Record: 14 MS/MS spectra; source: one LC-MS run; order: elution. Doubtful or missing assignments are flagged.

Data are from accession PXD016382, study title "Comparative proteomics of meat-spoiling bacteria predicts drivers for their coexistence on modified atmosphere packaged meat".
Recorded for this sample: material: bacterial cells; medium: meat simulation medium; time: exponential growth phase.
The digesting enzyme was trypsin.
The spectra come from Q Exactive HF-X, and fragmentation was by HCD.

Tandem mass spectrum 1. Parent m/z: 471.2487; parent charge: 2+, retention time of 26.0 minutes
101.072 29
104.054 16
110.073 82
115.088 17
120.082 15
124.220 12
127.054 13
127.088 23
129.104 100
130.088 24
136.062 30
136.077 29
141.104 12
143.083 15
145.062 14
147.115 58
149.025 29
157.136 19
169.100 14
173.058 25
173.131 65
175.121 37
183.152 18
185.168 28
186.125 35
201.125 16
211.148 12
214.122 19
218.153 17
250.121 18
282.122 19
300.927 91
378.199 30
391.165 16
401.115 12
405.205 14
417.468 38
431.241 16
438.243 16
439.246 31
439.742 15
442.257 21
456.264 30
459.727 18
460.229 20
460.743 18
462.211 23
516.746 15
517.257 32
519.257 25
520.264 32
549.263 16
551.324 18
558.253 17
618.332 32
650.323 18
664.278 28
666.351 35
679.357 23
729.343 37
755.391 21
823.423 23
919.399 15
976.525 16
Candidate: M(ox)KDLGYAK
Probability correct: 0.90
Error: +14.9 ppm; Cleavages seen: 5 of 7; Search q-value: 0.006
Explained peaks:
ion	m/z
immonium M	104.054
y1-H2O+	129.104
y1-NH3+	130.088
immonium Y	136.077
y1+	147.115
y2-NH3+	201.125
y2+	218.153
b3+	391.165
y4+	438.243
parent-CH4SO++	439.246
y5+	551.324
y6+	666.351

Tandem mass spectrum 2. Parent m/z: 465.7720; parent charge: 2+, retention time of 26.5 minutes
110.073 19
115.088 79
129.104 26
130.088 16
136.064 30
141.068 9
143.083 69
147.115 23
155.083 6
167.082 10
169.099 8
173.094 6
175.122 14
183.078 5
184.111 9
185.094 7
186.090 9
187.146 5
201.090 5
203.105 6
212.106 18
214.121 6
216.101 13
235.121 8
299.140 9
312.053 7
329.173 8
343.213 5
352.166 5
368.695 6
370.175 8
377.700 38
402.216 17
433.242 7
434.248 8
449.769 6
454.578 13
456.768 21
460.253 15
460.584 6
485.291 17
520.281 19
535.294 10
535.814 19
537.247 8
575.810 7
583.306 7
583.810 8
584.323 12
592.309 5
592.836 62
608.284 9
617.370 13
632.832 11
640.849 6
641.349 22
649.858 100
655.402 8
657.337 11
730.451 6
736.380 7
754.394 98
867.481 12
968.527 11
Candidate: EAINDLKK
Probability correct: 0.85
Could also be: AEIENVKK, 0.05
More than one peptide fits the precursor and some of the fragments.
Error: +12.1 ppm; Cleavages seen: 3 of 7; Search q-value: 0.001
Explained peaks for the first candidate:
ion	m/z
y1-NH3+	130.088
y1+	147.115
a2+	173.094
b2-H2O+	183.078
b2+	201.090
parent-H2O++	456.768
y5+	617.370
y6+	730.451

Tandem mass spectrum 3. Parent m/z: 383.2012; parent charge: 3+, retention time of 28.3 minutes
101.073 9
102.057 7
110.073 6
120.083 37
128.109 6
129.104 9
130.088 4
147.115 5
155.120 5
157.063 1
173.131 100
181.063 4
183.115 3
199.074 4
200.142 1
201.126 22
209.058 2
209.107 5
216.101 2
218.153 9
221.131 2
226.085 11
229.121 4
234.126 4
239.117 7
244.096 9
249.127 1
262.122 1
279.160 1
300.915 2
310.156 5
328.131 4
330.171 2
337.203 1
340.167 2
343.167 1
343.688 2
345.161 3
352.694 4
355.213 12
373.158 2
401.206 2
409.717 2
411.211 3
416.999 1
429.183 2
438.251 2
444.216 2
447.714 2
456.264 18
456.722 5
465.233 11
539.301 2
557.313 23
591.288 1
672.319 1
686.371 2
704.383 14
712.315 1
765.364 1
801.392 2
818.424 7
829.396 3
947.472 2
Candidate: TVENFTTHAK
Probability correct: 0.99
Error: +12.9 ppm; Cleavages seen: 8 of 9; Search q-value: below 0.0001
Explained peaks:
ion	m/z
immonium E	102.057
immonium H	110.073
immonium F	120.083
y1-H2O+	129.104
y1-NH3+	130.088
y1+	147.115
a2+	173.131
b2-H2O+	183.115
y2-H2O+	200.142
b2+	201.126
internal-HA	209.107
internal-EN-CO	216.101
y2+	218.153
internal-FT-CO	221.131
internal-EN-H2O	226.085
internal-VE	229.121
internal-NF-CO	234.126
internal-TH	239.117
internal-EN	244.096
internal-FT	249.127
internal-NF	262.122
y5++	279.160
internal-THA	310.156
b3+	330.171
y3-H2O+	337.203
internal-TTH	340.167
internal-VEN	343.167
y6-H2O++	343.688
y6++	352.694
y3+	355.213
y7-NH3++	401.206
y7++	409.717
y4-H2O+	438.251
b4+	444.216
y4+	456.264
b8-H2O++	456.722
y8-H2O++	465.233
y5-H2O+	539.301
y5+	557.313
b5+	591.288
y6-H2O+	686.371
y6+	704.383
y7-NH3+	801.392
y7+	818.424
y8+	947.472

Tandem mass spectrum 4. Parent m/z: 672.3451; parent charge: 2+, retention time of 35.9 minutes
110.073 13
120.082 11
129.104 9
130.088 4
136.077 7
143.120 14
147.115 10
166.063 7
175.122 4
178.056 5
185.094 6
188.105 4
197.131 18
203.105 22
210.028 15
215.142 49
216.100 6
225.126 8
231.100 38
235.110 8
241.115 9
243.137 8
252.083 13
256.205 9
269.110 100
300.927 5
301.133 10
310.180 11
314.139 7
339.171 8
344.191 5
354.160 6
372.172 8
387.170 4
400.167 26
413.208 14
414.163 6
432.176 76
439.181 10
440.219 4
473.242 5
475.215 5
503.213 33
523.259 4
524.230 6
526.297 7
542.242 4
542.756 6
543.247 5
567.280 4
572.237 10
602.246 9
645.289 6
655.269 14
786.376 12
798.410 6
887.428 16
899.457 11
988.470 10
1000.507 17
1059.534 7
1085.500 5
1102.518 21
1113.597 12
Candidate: TELTTTNSTTFK
Probability correct: 0.90
Error: +10.4 ppm; Cleavages seen: 5 of 11; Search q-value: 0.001
Explained peaks:
ion	m/z
immonium F	120.082
y1-H2O+	129.104
y1-NH3+	130.088
y1+	147.115
a2+	203.105
b2+	231.100
y7+	798.410
y8+	899.457
y9+	1000.507
y10+	1113.597
Likely interfering peptide: EINTTDPTYYK/2 at m/z 672.83, with b2+ 243.137, y2+ 310.180, y3+ 473.242, y6+ 786.376, y7+ 887.428, y8+ 988.470, y9+ 1102.518

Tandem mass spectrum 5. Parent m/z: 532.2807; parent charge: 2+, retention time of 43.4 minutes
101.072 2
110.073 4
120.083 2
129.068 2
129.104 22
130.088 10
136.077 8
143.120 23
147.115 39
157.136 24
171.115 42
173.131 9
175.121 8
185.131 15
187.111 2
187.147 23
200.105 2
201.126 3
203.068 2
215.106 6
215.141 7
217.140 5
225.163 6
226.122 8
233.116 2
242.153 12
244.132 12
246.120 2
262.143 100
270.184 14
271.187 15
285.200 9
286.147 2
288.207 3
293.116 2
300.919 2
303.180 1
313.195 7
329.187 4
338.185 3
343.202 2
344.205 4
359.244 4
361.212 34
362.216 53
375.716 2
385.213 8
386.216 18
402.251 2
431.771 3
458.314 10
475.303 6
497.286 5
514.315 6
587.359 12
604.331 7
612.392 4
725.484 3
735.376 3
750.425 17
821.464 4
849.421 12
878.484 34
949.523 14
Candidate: TLNMAMVGAR
Probability correct: 0.90
Error: +14.5 ppm; Cleavages seen: 6 of 9; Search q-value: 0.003
Explained peaks:
ion	m/z
y1+	175.121
a2+	187.147
b2+	215.141
y3+	303.180
b3+	329.187
y4+	402.251
y6+	604.331
y7+	735.376
y8+	849.421
Likely interfering peptide: LAGAYEVALR/2 at m/z 531.81, with b2+ 185.131, b3+ 242.153, y2+ 288.207, y3+ 359.244, y4+ 458.314, y5+ 587.359, y6+ 750.425, y7+ 821.464, y8+ 878.484, y9+ 949.523

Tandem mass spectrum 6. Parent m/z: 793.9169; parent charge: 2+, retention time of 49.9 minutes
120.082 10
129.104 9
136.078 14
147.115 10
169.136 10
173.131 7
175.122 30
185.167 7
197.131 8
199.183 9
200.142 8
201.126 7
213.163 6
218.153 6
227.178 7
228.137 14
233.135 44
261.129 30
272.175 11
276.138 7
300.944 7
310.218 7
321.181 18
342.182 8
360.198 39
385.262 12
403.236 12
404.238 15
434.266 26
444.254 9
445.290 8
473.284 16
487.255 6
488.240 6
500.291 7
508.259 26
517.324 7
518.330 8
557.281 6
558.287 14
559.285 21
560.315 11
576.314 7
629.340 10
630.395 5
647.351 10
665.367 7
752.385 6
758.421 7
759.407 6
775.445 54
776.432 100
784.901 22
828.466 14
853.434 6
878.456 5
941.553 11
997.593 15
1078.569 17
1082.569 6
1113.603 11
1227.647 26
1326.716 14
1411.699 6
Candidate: M(ox)IVNGDISQIDLPR
Probability correct: 0.90
Error: +3.7 ppm; Cleavages seen: 9 of 13; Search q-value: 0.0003
Explained peaks:
ion	m/z
y1+	175.122
b2-CH4SO+	197.131
a2+	233.135
b2+	261.129
y2+	272.175
b3+	360.198
y3+	385.262
y4+	500.291
y7+	828.466
y8+	941.553
y10+	1113.603
y11+	1227.647
y12+	1326.716

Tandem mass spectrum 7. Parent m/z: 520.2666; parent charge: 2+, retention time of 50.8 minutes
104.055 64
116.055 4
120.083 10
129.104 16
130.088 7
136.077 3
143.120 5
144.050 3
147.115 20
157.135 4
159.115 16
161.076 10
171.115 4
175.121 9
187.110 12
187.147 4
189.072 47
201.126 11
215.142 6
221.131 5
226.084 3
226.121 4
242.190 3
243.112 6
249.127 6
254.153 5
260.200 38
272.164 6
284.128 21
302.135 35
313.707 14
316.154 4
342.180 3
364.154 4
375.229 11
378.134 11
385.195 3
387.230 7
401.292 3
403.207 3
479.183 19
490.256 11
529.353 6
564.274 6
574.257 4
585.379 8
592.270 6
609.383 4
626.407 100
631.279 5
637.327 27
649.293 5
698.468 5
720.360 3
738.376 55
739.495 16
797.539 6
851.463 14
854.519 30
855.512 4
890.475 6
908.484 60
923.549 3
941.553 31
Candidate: MGLTFDDIK
Probability correct: 0.99
Error: +12.6 ppm; Cleavages seen: 8 of 8; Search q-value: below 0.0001
Explained peaks:
ion	m/z
immonium M	104.055
immonium F	120.083
y1-H2O+	129.104
y1-NH3+	130.088
internal-GL-CO	143.120
y1+	147.115
a2+	161.076
internal-GL	171.115
internal-LT-CO	187.147
b2+	189.072
internal-LT	215.142
internal-TF-CO	221.131
y2-H2O+	242.190
internal-TF	249.127
internal-GLT-H2O	254.153
y2+	260.200
internal-GLT	272.164
internal-TFD	364.154
y3+	375.229
internal-FDD	378.134
b4-H2O+	385.195
b4+	403.207
internal-TFDD	479.183
y4+	490.256
y5+	637.327
y6-H2O+	720.360
y6+	738.376
y7+	851.463
y8-H2O+	890.475
y8+	908.484
Likely interfering peptide: VSDLPQLLR/2 at m/z 520.81, with y1+ 175.121, b2+ 187.110, y3+ 401.292, y4+ 529.353, y5+ 626.407, y6+ 739.495, y7+ 854.519, y8+ 941.553

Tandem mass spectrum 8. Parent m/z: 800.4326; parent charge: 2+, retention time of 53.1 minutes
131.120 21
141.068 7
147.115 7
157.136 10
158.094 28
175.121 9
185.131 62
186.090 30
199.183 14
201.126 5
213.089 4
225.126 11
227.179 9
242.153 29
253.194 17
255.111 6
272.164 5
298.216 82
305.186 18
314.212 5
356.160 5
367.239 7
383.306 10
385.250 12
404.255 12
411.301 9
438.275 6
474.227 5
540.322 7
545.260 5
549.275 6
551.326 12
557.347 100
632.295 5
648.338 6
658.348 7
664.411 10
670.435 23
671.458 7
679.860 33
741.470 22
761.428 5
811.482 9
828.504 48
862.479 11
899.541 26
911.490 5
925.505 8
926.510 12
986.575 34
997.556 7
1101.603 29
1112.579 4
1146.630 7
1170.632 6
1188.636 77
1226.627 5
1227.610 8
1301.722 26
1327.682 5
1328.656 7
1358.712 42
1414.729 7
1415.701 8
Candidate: IQPDGNLTLVDTWK
Probability correct: 0.90
Error: +12.6 ppm; Cleavages seen: 7 of 13; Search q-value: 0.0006
Explained peaks:
ion	m/z
y1+	147.115
b2-NH3+	225.126
b2+	242.153
y4+	549.275
y5+	648.338
y12++	679.860
y6+	761.428
y7+	862.479
y10+	1146.630
y12+	1358.712
Likely interfering peptide: IAIISDSASAIPATIR/2 at m/z 799.97, with y1+ 175.121, b2+ 185.131, b3+ 298.216, b4+ 411.301, y5+ 557.347, y6+ 670.435, y7+ 741.470, y8+ 828.504, y9+ 899.541, y10+ 986.575, y11+ 1101.603, y12+ 1188.636, y13+ 1301.722

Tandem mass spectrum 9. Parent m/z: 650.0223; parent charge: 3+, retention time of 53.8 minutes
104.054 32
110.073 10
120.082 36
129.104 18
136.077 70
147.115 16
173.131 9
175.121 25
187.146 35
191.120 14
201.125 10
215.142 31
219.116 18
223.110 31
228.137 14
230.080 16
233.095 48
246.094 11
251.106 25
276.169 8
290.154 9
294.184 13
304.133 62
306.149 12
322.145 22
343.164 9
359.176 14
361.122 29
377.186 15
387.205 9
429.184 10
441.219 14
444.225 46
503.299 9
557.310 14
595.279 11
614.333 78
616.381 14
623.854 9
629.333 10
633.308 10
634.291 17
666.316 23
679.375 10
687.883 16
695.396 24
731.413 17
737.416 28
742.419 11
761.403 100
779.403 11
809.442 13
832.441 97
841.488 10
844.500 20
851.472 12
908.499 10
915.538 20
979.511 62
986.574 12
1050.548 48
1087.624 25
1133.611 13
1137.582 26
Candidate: TVKDNALVLNTIAGFDEK
Probability correct: 0.90
Error: +7.1 ppm; Cleavages seen: 8 of 17; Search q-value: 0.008
Explained peaks:
ion	m/z
immonium F	120.082
y1-H2O+	129.104
y1+	147.115
a2+	173.131
b2+	201.125
y5+	595.279
b6+	629.333
y6+	666.316
b7+	742.419
y7+	779.403
b8+	841.488
Likely interfering peptide: YSAFAFGLGPDR/2 at m/z 650.83, with y1+ 175.121, b2+ 251.106, b3+ 322.145, y3+ 387.205, y4+ 444.225, y5+ 557.310, y6+ 614.333, y7+ 761.403, y8+ 832.441, y9+ 979.511, y10+ 1050.548, y11+ 1137.582

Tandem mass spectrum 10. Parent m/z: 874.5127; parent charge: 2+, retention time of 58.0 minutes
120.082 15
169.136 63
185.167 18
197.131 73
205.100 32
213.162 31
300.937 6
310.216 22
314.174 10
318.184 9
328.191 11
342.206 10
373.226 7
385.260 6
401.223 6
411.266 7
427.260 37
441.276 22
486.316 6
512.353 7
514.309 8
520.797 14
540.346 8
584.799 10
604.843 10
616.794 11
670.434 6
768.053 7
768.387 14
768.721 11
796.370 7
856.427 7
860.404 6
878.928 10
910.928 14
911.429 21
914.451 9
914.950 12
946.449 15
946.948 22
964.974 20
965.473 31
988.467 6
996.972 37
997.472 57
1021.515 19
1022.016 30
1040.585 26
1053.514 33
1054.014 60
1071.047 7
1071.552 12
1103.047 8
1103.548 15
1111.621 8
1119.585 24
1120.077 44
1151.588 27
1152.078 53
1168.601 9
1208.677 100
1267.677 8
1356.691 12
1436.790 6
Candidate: IVVDLPAPTGDLTAPLR
Probability correct: 0.99
Error: +13.1 ppm; Cleavages seen: 8 of 16; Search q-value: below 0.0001
Explained peaks:
ion	m/z
a2+	185.167
b2+	213.162
internal-VVD	314.174
internal-VDL	328.191
y3+	385.260
b4+	427.260
a5+	512.353
y10++	520.797
b5+	540.346
y12++	604.843
y6+	670.434
y10+	1040.585
y11+	1111.621
y12+	1208.677
y14+	1436.790

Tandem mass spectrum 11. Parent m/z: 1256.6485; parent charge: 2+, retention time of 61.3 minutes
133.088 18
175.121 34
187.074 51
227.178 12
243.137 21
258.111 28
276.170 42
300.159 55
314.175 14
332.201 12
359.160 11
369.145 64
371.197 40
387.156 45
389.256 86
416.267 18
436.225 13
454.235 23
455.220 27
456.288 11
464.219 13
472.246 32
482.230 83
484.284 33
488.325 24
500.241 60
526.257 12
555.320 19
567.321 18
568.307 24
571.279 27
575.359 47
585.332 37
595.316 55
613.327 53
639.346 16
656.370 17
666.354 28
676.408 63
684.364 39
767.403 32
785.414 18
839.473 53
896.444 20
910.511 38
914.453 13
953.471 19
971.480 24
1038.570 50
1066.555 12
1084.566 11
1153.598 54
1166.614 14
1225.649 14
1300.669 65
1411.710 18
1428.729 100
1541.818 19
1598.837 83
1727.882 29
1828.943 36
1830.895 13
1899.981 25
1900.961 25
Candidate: EAGELLATEGIQFDQAYTSVLTR
Probability correct: 0.99
Error: +13.2 ppm; Cleavages seen: 20 of 22; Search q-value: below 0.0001
Explained peaks:
ion	m/z
y1+	175.121
internal-GE	187.074
internal-LL	227.178
internal-EL	243.137
b3+	258.111
y2+	276.170
internal-GEL	300.159
a4+	359.160
b4-H2O+	369.145
internal-AGEL	371.197
b4+	387.156
y3+	389.256
internal-QAYT	464.219
a5+	472.246
b5-H2O+	482.230
y4+	488.325
b5+	500.241
y5+	575.359
a6+	585.332
b6-H2O+	595.316
b6+	613.327
a7+	656.370
b7-H2O+	666.354
y6+	676.408
b7+	684.364
b8-H2O+	767.403
b8+	785.414
y7+	839.473
b9-H2O+	896.444
y8+	910.511
b9+	914.453
b10-H2O+	953.471
b10+	971.480
y9+	1038.570
b11-H2O+	1066.555
b11+	1084.566
y10+	1153.598
y11+	1300.669
y12-NH3+	1411.710
y12+	1428.729
y13+	1541.818
y14+	1598.837
y15+	1727.882
y16+	1828.943
y17+	1899.981

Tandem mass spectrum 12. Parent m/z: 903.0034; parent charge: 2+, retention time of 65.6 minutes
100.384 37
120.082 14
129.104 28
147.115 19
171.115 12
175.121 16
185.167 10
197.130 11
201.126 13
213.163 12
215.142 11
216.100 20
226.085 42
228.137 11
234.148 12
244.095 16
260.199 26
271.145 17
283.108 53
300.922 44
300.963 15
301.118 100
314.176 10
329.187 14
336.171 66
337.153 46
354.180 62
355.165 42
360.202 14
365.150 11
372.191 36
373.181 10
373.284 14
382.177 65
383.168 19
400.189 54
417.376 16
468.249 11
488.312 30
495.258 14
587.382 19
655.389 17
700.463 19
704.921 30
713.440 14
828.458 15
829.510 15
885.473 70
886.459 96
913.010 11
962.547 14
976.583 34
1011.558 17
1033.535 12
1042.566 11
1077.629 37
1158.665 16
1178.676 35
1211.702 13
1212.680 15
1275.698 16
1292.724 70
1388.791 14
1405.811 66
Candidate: ENGVINTTFELVDIIK
Probability correct: 0.99
Error: +16.8 ppm; Cleavages seen: 14 of 15; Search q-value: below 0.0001
Explained peaks:
ion	m/z
immonium F	120.082
y1-H2O+	129.104
y1+	147.115
internal-VI-CO	185.167
internal-VI	213.163
a2+	216.100
b2-H2O+	226.085
internal-IN	228.137
b2+	244.095
y2+	260.199
internal-NGV	271.145
b3-H2O+	283.108
b3+	301.118
internal-INT	329.187
a4+	372.191
y3+	373.284
b4-H2O+	382.177
b4+	400.189
y4+	488.312
b5-H2O+	495.258
y5+	587.382
y6+	700.463
y7+	829.510
y8+	976.583
y9+	1077.629
y10+	1178.676
y11-NH3+	1275.698
y11+	1292.724
y12-NH3+	1388.791
y12+	1405.811

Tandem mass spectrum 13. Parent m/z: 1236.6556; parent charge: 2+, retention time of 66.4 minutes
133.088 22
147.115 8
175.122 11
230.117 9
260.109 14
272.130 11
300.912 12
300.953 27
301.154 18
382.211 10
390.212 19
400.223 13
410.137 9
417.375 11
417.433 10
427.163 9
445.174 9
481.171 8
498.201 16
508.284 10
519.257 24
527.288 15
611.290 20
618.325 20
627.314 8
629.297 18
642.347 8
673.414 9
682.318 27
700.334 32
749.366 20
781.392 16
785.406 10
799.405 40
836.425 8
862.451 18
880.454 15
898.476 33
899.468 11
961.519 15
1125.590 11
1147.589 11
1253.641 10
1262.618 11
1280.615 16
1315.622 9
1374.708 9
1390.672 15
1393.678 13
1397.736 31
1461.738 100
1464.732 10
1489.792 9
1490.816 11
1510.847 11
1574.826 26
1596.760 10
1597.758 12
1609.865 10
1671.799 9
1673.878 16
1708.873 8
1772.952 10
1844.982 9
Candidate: SGQGDALAVVLPGNMM(ox)ELWQVLK
Probability correct: 0.50
Could also be: SGQGDALAVVLPGNM(ox)MELWQVLK, 0.40
These differ only in where the modification sits.
Explained peaks for the first candidate:
ion	m/z
y1+	147.115
internal-LPGN	382.211
b5-H2O+	427.163
b5+	445.174
b6-H2O+	498.201
b7-H2O+	611.290
b7+	629.297
y5+	673.414
b8-H2O+	682.318
b8+	700.334
b9-H2O+	781.392
b9+	799.405
b10-H2O+	880.454
b10+	898.476
b15-NH3+	1393.678
y12-CH4SO+	1397.736
y12+	1461.738
y13+	1574.826
y14+	1673.878
y15+	1772.952

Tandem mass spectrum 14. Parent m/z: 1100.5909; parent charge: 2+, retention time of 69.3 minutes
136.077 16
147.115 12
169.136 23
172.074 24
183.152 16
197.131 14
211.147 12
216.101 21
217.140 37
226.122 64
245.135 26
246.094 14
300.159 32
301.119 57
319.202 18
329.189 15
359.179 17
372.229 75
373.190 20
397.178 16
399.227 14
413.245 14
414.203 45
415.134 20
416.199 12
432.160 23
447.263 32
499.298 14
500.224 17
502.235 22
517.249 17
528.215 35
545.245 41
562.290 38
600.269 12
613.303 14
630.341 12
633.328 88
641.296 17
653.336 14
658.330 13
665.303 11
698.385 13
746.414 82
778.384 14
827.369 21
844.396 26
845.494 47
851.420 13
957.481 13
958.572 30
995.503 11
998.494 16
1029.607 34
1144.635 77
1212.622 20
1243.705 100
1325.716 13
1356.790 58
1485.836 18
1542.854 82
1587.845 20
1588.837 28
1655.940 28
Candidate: IMNGELGEIVDALVIADQTAK
Probability correct: 0.99
Error: +9.8 ppm; Cleavages seen: 17 of 20; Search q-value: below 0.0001
Explained peaks:
ion	m/z
y1+	147.115
internal-NG	172.074
a2+	217.140
b2+	245.135
internal-MN	246.094
internal-GEL	300.159
internal-NGE	301.119
y3+	319.202
b3+	359.179
internal-GEIV	399.227
internal-LGEI	413.245
internal-NGEL	414.203
b4+	416.199
internal-MNGE	432.160
y4+	447.263
a5+	517.249
b5-NH3+	528.215
b5+	545.245
y5+	562.290
y6+	633.328
b6+	658.330
y7+	746.414
b8-NH3+	827.369
b8+	844.396
b9+	957.481
y9+	958.572
y10+	1029.607
y11+	1144.635
y12+	1243.705
y13+	1356.790
y14+	1485.836
y15+	1542.854
y16+	1655.940